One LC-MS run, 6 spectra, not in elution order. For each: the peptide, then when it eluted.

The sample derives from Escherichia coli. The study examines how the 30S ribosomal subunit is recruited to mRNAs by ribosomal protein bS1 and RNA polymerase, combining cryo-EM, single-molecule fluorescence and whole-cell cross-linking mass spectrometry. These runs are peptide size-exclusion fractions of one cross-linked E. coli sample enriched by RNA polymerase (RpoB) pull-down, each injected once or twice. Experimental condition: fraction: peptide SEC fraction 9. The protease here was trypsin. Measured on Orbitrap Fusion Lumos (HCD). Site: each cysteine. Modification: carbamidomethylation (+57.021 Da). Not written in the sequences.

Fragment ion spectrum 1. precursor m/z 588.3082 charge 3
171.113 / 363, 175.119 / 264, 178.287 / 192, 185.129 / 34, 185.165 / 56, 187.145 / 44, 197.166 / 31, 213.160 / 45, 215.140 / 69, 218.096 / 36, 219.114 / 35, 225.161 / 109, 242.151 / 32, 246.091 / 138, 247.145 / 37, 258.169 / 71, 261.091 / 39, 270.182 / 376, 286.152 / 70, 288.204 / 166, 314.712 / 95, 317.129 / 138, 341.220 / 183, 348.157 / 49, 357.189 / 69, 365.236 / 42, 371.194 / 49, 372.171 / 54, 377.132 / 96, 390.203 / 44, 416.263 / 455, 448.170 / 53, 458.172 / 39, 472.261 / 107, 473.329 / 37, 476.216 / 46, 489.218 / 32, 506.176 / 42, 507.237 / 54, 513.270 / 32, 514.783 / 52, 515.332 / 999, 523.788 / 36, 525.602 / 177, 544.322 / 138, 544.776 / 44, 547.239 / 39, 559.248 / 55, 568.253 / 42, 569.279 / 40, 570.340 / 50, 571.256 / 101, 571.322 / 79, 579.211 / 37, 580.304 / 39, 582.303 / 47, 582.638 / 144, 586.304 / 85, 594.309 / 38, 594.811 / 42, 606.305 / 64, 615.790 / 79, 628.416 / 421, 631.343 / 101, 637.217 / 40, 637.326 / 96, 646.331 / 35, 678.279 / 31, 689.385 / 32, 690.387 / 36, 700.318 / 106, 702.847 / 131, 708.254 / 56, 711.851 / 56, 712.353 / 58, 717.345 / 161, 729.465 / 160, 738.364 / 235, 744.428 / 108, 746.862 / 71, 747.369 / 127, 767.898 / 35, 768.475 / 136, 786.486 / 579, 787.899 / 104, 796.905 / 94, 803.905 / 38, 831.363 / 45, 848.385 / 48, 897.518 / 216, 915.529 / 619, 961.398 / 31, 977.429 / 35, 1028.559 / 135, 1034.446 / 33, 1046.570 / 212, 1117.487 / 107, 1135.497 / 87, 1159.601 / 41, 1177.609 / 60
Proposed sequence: GLVAMNMMEGTLVQIR - confident
Annotation: 171.11 b2 | 175.12 y1 | 185.17 internal LV-CO | 187.15 internal TL-CO | 213.16 internal LV | 215.14 internal TL | 218.10 internal MN-CO | 242.15 internal QI | 246.09 internal MN | 258.17 y4++ | 261.09 internal ME | 270.18 b3 | 288.20 y2 | 314.71 y5++ | 317.13 internal AMN | 341.22 b4 | 365.24 y6++ | 377.13 internal MNM | 416.26 y3 | 448.17 internal AMNM | 472.26 b5 | 506.18 internal NMME | 514.78 y9-H2O++ | 515.33 y4 | 523.79 y9++ | 569.28 b6-NH3 | 580.30 y10-H2O++ | 582.30 parent-H2O+++ | 586.30 b6 | 628.42 y5 | 637.33 y11-H2O++ | 646.33 y11++ | 700.32 b7-NH3 | 702.85 y12-H2O++ | 711.85 y12++ | 712.35 y12++ isotope | 717.35 b7 | 729.47 y6 | 738.36 y13-H2O++ | 747.37 y13++ | 768.48 y7-H2O | 786.49 y7 | 787.90 y14-H2O++ | 796.91 y14++ | 831.36 b8-NH3 | 848.39 b8 | 897.52 y8-H2O | 915.53 y8 | 977.43 b9 | 1028.56 y9-H2O | 1034.45 b10 | 1046.57 y9 | 1117.49 b11-H2O | 1135.50 b11 | 1159.60 y10-H2O | 1177.61 y10
tR = 90.9 min

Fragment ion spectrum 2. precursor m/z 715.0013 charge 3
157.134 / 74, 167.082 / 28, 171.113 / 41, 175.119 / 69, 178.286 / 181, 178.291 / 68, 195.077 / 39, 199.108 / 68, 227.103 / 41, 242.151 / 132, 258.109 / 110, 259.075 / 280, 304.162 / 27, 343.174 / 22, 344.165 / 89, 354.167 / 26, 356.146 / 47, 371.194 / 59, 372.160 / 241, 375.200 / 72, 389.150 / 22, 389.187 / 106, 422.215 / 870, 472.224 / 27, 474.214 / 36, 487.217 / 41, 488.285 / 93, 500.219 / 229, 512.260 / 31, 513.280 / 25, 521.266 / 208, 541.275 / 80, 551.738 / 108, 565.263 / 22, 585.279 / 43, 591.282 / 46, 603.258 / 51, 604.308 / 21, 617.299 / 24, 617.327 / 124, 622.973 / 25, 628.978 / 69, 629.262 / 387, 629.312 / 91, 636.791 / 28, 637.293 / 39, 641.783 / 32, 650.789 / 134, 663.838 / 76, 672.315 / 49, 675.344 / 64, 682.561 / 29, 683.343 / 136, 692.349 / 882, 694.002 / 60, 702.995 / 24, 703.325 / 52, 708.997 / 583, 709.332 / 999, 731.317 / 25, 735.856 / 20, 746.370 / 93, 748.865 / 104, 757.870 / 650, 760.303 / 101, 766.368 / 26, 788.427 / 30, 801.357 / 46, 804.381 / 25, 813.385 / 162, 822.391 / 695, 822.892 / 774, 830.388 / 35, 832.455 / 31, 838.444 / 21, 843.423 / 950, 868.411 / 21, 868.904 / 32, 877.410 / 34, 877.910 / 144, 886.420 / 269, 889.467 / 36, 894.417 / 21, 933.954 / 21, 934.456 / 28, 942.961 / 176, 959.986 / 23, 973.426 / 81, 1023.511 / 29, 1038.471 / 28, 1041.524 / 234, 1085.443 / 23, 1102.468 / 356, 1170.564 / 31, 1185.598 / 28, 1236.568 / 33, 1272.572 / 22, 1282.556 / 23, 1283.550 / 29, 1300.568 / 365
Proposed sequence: (-17.03)-QM(+15.99)LQEMGREPTPEELAER - confident
Annotation: 171.11 internal PT-CO | 175.12 y1 | 195.08 b2-CH4SO | 199.11 internal PT | 227.10 internal EP | 242.15 internal LQ | 258.11 internal QE | 259.08 b2 | 304.16 y2 | 343.17 internal GRE | 344.17 a3 | 356.15 internal PEE | 371.19 internal LQE | 372.16 b3 | 375.20 y3 | 389.15 internal QEM | 389.19 internal M(+15.99)LQ | 422.22 y7++ | 472.22 a4 | 474.21 internal EMGR | 487.22 b8++ | 488.29 y4 | 500.22 b4 | 512.26 y9-H2O++ | 521.27 y9++ | 551.74 b9++ | 565.26 b5-CH4SO | 591.28 y15+++ | 617.33 y5 | 628.98 y16+++ | 629.26 b5 | 629.31 y16+++ isotope | 641.78 b11-H2O++ | 650.79 b11++ | 663.84 y11++ | 683.34 y12-H2O++ | 692.35 y12++ | 709.00 parent-H2O+++ | 709.33 parent-H2O+++ isotope | 746.37 y6 | 748.87 y13-H2O++ | 757.87 y13++ | 760.30 b6 | 813.39 y14-H2O++ | 822.39 y14++ | 822.89 y14++ isotope | 843.42 y7 | 877.41 y15-H2O++ | 877.91 y15-NH3++ | 886.42 y15++ | 933.95 y16-H2O++ | 934.46 y16-NH3++ | 942.96 y16++ | 973.43 b8 | 1023.51 y9-H2O | 1038.47 b9-CH4SO | 1041.52 y9 | 1085.44 b9-NH3 | 1102.47 b9 | 1170.56 y10 | 1236.57 b11-CH4SO | 1272.57 a11 | 1282.56 b11-H2O | 1283.55 b11-NH3 | 1300.57 b11
tR = 62.5 min

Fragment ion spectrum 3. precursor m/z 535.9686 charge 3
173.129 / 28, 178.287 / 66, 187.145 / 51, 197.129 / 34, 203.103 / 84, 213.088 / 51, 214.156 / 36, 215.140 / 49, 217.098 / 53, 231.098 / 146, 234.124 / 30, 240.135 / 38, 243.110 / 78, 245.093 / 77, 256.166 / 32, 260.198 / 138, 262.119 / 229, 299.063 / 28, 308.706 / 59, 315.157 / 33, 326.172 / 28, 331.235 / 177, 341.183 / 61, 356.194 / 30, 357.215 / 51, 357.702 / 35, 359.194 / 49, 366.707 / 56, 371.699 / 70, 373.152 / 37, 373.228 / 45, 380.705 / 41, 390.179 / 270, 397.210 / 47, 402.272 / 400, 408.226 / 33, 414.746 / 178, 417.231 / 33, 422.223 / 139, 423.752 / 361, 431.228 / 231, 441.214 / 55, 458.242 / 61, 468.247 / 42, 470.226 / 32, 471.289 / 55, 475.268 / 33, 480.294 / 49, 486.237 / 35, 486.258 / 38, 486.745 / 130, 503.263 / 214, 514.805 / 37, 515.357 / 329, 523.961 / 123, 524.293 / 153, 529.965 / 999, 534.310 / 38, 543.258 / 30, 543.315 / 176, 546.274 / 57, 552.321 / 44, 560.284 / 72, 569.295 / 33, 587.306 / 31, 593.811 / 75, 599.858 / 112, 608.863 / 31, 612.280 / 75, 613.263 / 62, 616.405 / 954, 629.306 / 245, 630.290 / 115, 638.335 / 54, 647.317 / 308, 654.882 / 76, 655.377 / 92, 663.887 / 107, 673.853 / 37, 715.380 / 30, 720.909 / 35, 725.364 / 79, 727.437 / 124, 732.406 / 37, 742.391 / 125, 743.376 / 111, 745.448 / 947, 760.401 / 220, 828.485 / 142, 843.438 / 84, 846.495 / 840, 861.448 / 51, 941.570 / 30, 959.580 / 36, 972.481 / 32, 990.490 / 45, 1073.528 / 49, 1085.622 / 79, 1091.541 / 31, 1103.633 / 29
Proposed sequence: FNQIGSLTETLAAIK - confident
Annotation: 187.15 internal LT-CO | 197.13 internal LT-H2O | 203.10 internal TE-CO | 213.09 internal TE-H2O | 215.14 internal LT | 231.10 internal TE | 234.12 a2 | 243.11 internal NQ | 245.09 b2-NH3 | 256.17 internal LAA | 260.20 y2 | 262.12 b2 | 308.71 y6++ | 331.24 y3 | 356.19 internal NQI | 357.22 internal TLAA | 359.19 internal GSLT | 373.15 b3-NH3 | 373.23 y7++ | 390.18 b3 | 402.27 y4 | 414.75 y8-H2O++ | 423.75 y8++ | 471.29 y9-H2O++ | 475.27 a4 | 480.29 y9++ | 486.24 b4-NH3 | 503.26 b4 | 514.81 y10-H2O++ | 515.36 y5 | 529.97 parent-H2O+++ | 543.26 b5-NH3 | 543.32 y11-H2O++ | 552.32 y11++ | 560.28 b5 | 599.86 y12-H2O++ | 608.86 y12++ | 616.41 y6 | 629.31 b6-H2O | 630.29 b6-NH3 | 647.32 b6 | 663.89 y13-H2O++ | 720.91 y14-H2O++ | 727.44 y7-H2O | 732.41 a7 | 742.39 b7-H2O | 743.38 b7-NH3 | 745.45 y7 | 760.40 b7 | 828.49 y8-H2O | 843.44 b8-H2O | 846.50 y8 | 861.45 b8 | 941.57 y9-H2O | 959.58 y9 | 972.48 b9-H2O | 990.49 b9 | 1073.53 b10-H2O | 1085.62 y11-H2O | 1091.54 b10 | 1103.63 y11
tR = 83.5 min

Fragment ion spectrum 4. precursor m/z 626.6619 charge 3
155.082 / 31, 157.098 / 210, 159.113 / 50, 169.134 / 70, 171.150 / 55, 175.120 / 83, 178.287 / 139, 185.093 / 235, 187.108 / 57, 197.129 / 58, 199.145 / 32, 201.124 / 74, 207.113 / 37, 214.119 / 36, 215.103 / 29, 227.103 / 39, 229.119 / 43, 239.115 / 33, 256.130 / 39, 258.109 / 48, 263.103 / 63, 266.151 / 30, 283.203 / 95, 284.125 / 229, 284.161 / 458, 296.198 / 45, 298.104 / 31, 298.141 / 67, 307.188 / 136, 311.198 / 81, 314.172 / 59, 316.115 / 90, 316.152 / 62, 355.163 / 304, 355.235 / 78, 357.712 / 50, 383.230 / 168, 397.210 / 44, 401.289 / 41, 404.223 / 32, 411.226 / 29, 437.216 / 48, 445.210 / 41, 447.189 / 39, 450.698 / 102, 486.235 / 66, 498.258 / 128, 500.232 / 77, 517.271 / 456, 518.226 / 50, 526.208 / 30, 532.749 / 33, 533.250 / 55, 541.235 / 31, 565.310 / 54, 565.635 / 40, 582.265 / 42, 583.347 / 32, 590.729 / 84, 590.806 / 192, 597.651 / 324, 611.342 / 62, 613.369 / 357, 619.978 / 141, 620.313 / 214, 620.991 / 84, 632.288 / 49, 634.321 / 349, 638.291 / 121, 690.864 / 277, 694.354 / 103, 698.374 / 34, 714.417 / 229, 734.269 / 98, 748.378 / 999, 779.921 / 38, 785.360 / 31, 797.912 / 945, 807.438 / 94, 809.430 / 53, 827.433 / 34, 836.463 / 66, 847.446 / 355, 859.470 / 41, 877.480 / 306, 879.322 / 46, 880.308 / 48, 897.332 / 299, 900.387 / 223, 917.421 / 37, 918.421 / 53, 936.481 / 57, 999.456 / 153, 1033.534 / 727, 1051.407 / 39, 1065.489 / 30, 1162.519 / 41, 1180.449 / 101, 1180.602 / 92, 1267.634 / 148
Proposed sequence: SPVVDISFPEIEKFDR - confident
Annotation: 157.10 a2 | 169.13 internal PV-CO | 171.15 internal VV-CO | 175.12 y1 | 185.09 b2 | 187.11 internal VD-CO | 197.13 internal PV | 199.15 internal VV | 201.12 internal IS | 215.10 internal VD | 227.10 internal PE | 229.12 internal DI | 263.10 internal FD | 266.15 b3-H2O | 284.16 b3 | 296.20 internal PVV | 298.14 internal DIS-H2O | 314.17 internal VVD | 316.15 internal DIS | 355.24 a4 | 383.23 b4 | 404.22 y6++ | 411.23 internal PVVD | 437.22 y3 | 498.26 b5 | 517.27 y8++ | 565.31 y4 | 583.35 a6 | 590.81 y9++ | 597.65 y15+++ | 611.34 b6 | 620.99 parent-NH3+++ | 634.32 y10++ | 690.86 y11++ | 694.35 y5 | 698.37 b7 | 748.38 y12++ | 797.91 y13++ | 807.44 y6 | 827.43 b8-H2O | 847.45 y14++ | 936.48 y7 | 1033.53 y8 | 1180.60 y9 | 1267.63 y10
tR = 79.8 min

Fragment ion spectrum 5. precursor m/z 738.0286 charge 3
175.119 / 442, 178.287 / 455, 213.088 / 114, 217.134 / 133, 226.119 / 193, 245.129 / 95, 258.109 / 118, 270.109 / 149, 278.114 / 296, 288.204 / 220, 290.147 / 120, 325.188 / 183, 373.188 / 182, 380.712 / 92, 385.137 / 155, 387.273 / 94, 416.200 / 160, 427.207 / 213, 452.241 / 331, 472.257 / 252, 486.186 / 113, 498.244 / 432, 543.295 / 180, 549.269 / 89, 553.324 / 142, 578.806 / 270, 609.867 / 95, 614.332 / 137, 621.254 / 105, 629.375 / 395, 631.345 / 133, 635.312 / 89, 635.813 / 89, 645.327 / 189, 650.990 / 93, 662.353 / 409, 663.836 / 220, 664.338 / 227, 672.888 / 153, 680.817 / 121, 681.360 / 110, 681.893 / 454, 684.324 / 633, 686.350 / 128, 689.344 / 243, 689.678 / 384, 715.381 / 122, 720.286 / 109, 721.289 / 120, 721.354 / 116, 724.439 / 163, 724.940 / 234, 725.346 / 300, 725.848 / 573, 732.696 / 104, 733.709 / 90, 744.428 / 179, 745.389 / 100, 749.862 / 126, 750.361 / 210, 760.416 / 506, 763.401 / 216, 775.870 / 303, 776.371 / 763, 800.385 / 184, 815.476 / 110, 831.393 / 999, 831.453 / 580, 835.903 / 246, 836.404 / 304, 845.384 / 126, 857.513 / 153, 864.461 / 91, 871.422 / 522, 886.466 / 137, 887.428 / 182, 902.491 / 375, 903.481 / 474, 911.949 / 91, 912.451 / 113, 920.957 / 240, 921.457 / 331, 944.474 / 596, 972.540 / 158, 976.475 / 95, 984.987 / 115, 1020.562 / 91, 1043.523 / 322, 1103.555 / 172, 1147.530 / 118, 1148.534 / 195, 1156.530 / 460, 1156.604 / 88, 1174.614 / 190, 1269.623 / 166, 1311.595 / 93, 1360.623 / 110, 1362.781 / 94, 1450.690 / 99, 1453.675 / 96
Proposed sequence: YNITGITPGDDYAAMNQVLR - confident
Annotation: 175.12 y1 | 270.11 internal PGD | 278.11 b2 | 288.20 y2 | 373.19 b3-H2O | 380.71 y6++ | 385.14 internal PGDD | 387.27 y3 | 549.27 b5 | 629.38 y5 | 645.33 b6-NH3 | 662.35 b6 | 725.35 y13++ | 745.39 b7-H2O | 760.42 y6 | 763.40 b7 | 775.87 y14++ | 831.45 y7 | 902.49 y8 | 1147.53 b11
Apparently also in the isolation window: FPQVAATGDGPDIIFWAHDR, 3+, precursor 738.36. Ions: 245.13 b2 | 290.15 y2 | 427.21 y3 | 472.26 b4 | 498.24 y4 | 543.30 b5 | 614.33 b6 | 684.32 y5 | 715.38 b7 | 831.39 y6 | 887.43 b9 | 944.47 y7 | 1156.53 b12 | 1269.62 b13
tR = 83.5 min

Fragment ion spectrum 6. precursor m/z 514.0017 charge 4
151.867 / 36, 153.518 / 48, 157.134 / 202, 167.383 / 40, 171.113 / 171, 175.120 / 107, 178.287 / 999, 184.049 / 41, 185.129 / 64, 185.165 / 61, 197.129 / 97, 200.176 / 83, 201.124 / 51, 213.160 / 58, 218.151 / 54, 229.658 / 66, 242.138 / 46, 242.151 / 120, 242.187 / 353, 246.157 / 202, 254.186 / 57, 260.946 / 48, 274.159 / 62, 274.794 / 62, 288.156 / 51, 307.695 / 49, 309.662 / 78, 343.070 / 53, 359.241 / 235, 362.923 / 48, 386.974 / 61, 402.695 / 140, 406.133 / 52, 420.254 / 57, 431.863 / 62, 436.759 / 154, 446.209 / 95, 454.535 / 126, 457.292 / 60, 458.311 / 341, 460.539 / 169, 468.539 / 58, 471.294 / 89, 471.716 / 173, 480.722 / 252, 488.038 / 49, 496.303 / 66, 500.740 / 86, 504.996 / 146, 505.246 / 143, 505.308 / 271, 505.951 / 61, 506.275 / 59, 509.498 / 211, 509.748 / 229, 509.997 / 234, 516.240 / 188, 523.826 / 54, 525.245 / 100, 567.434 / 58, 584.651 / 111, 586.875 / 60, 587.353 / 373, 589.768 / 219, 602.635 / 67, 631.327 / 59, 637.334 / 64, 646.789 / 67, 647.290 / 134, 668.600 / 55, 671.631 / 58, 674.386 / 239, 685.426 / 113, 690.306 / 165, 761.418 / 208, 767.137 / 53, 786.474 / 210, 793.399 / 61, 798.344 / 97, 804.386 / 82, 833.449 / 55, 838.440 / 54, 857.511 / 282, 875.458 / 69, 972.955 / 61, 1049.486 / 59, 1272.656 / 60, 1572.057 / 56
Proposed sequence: HPHVFADSSAENSSEVLAR - confident
Annotation: 175.12 y1 | 229.66 y4++ | 246.16 y2 | 309.66 b5++ | 359.24 y3 | 402.70 b7++ | 446.21 b8++ | 458.31 y4 | 460.54 b13+++ | 480.72 b9-H2O++ | 509.50 parent-H2O++++ | 509.75 parent-NH3++++ | 510.00 parent-NH3++++ isotope | 516.24 b10-H2O++ | 525.25 b10++ | 587.35 y5 | 589.77 b11++ | 646.79 b12++ | 674.39 y6 | 690.31 b13++ | 761.42 y7 | 798.34 b15++ | 804.39 b7 | 875.46 y8 | 1049.49 b10
tR = 34.9 min